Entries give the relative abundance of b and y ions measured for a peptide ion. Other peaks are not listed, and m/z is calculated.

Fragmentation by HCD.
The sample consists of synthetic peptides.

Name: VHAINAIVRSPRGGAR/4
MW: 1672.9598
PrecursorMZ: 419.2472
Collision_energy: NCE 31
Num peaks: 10
175.119 4 y1
237.135 13 b2
308.172 2 b3
350.696 1 y7++
360.199 1 y4
418.578 4 y12+++
456.272 18 y13+++
479.951 100 y14+++
525.638 11 y15+++
627.363 3 y12++

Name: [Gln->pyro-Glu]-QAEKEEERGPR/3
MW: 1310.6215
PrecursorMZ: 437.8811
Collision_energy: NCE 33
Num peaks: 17
175.119 6 y1
183.076 11 b2
243.151 16 y4++
272.172 4 y2
307.672 63 y5++
312.119 2 b3
329.193 16 y3
372.193 36 y6++
436.715 100 y7++
440.214 2 b4
485.294 1 y4
500.762 54 y8++
520.736 2 b9++
565.283 17 y9++
569.257 7 b5
600.802 2 y10++
698.299 4 b6

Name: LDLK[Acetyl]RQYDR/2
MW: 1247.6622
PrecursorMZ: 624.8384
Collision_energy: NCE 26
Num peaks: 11
175.119 26 y1
229.118 2 b2
453.209 2 y3
454.241 1 y6++
510.783 100 y7++
537.783 1 b8++
568.296 2 y8++
581.268 4 y4
668.409 3 b5
959.531 1 b7
1074.558 25 b8

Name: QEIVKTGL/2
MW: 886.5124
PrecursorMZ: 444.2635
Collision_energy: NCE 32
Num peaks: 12
132.102 18 y1
189.123 24 y2
258.108 14 b2
259.171 3 y5++
290.171 22 y3
315.713 7 y6++
371.193 3 b3
378.716 20 b7++
418.266 100 y4
517.334 77 y5
630.419 27 y6
756.425 5 b7

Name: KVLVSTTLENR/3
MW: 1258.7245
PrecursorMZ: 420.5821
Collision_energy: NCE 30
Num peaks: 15
175.119 10 y1
228.171 2 b2
266.148 10 y4++
289.162 36 y2
316.672 3 y5++
341.255 9 b3
418.204 100 y3
440.323 15 b4
527.355 7 b5
531.289 77 y4
628.403 9 b6
632.336 34 y5
729.451 10 b7
733.384 5 y6
820.416 2 y7

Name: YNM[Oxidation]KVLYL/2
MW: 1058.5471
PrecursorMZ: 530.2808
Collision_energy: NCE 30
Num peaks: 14
132.102 54 y1
278.114 20 b2
295.165 100 y2
383.202 12 b6++
408.249 5 y3
425.149 16 b3
464.733 6 b7++
553.244 12 b4
635.413 12 y5
652.312 32 b5
765.396 82 b6
782.448 21 y6
896.491 16 y7
928.460 19 b7

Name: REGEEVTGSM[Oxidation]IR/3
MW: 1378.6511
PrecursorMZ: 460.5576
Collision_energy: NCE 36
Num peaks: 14
175.119 11 y1
286.151 4 b2
288.203 6 y2
340.673 1 y6++
343.172 6 b3
401.190 1 b7++
435.238 4 y3
472.215 34 b4
473.217 6 b9++
522.270 10 y4
579.292 31 y5
601.258 100 b5
680.340 23 y6
700.326 15 b6